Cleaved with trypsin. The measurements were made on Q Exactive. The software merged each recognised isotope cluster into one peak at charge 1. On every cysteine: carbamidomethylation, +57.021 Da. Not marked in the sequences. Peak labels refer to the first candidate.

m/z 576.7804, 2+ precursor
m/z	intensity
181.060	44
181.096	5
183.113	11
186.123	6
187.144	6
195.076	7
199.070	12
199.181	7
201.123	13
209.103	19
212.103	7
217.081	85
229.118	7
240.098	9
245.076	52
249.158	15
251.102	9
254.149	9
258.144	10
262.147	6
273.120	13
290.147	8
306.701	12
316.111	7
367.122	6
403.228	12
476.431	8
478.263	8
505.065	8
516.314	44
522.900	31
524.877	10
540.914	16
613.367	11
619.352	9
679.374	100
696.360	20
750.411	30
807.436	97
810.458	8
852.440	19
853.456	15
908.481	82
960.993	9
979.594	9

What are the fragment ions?
y2 290.147
y3 403.228
y4 516.314
y5 679.374
y6 750.411
y7 807.436
y8 908.481
b2 245.076
y2-NH3 273.120
a2 217.081
ID-CO internal 201.123
ID internal 229.118

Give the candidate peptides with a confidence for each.
DETGAYLIDR
Confidence: secure, 99%
Other contenders: none found